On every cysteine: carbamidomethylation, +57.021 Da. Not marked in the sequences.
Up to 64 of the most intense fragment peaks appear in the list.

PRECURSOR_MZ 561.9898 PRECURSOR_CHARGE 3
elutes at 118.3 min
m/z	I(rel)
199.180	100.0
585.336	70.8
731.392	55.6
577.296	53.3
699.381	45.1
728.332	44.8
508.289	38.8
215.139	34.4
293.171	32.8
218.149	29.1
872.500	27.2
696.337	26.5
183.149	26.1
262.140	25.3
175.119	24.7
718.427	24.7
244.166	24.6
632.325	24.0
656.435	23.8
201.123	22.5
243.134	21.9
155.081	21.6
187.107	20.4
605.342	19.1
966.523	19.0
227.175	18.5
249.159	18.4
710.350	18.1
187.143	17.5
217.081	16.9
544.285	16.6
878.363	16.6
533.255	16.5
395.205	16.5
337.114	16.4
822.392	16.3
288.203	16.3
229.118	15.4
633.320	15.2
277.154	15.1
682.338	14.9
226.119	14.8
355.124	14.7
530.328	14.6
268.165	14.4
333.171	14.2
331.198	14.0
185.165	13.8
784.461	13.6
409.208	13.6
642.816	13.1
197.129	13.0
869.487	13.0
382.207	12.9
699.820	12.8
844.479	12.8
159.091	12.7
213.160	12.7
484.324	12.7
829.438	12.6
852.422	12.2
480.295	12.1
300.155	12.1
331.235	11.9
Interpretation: LGSHIPIPGINPEALR [near certain]
Mods: none | Chemical formula: C76H126N22O21 | Precursor error: +0.5 ppm | Cleavages seen: 10 of 15 | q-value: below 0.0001 | From protein: Protein translocase subunit SecY (secY, O66491) | Residues: 30-45 | Protein's organism: Aquifex aeolicus
Matched peaks:
175.119 y1
268.165 int(IPG)
288.203 y2
293.171 y5^2
382.207 int(PGIN)
395.205 b4
480.295 a5
508.289 b5
585.336 y5
605.342 b6
699.381 y6
718.427 b7
869.487 y8
872.500 b9

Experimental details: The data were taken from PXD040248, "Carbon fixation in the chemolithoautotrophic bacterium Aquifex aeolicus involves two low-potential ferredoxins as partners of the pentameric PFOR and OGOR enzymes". The material is from Aquifex aeolicus. Shotgun proteomic profiling of the chemolithoautotrophic hyperthermophile Aquifex aeolicus grown on hydrogen, thiosulfate and CO2, to check which carbon fixation enzymes (reverse TCA cycle, putative Wood-Ljungdahl-like pathway) are produced. These two runs are duplicate total-protein extracts prepared with the S-Trap method; there is no experimental contrast. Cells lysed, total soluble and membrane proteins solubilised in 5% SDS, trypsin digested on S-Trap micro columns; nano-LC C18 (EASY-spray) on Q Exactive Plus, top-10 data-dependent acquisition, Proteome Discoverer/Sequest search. Recorded for this sample: strain: VF5; material: cells; medium: SME mineral medium with thiosulfate under H2/CO2; time: late exponential phase; extract: total protein extract (5% SDS), S-Trap digestion. Proteolysis was carried out with trypsin. Fragmentation mode: HCD.